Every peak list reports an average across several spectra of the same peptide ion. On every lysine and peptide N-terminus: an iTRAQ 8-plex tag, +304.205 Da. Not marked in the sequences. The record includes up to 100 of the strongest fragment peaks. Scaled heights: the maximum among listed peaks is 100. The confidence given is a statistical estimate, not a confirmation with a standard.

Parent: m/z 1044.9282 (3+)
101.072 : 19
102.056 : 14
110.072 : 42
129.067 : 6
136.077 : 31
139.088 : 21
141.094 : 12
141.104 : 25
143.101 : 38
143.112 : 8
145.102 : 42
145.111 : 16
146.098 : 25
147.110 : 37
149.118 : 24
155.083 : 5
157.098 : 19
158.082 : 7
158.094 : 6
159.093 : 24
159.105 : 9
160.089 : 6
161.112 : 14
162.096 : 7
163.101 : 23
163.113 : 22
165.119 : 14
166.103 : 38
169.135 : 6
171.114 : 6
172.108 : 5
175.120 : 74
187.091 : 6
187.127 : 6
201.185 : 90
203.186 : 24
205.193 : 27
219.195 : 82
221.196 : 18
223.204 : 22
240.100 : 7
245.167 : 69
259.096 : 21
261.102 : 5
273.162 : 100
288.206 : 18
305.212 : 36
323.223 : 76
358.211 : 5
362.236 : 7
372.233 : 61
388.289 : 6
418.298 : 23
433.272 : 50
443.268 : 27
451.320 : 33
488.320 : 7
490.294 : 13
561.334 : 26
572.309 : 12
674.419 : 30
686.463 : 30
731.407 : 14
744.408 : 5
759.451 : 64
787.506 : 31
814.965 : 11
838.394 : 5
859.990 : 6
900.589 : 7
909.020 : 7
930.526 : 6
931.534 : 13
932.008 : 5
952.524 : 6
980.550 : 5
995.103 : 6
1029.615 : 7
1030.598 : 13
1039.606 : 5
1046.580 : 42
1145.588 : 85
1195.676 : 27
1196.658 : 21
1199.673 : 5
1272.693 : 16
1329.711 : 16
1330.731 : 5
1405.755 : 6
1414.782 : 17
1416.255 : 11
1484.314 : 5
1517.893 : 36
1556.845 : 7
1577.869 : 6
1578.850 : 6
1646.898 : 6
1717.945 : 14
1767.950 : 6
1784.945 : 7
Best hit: QGALLLEQDGIIKPWMGGEISLR
Reliability: 99%
Next best: none found
Mods: only the fixed ones | Molecular formula: C127[13C]14H234N36[15N]2O39S | Matched intensity: 25% | Backbone bonds with an ion: 15 of 22 | Protein match: Bifunctional ligase/repressor BirA (birA, P06709) | Location: 295-317 | Order not shown by the fragments: Q8-D9, P14-M16, G17-E19, I20-S21
Fragment annotation:
175.120: y1 +R
288.206: y2 +L
488.320: y4 +IS
731.407: y7 +GGE
1145.588: y10 +PWM
1577.869: y11 +K
433.272: b1 +Q
490.294: b2 +G
561.334: b3 +A
674.419: b4 +L
787.506: b5 +L
900.589: b6 +L
1029.615: b7 +E
1272.693: b9 +QD
1329.711: b10 +G
158.094: y1-NH3
358.211: y3-NH3
1414.782: b21-NH3²⁺
101.072: immonium Q
102.056: immonium E
159.093: immonium W
305.212: whole tag
1330.731: b10 M+1
1578.850: y11 M+1

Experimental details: Source organism: Escherichia coli. Fragmentation: HCD.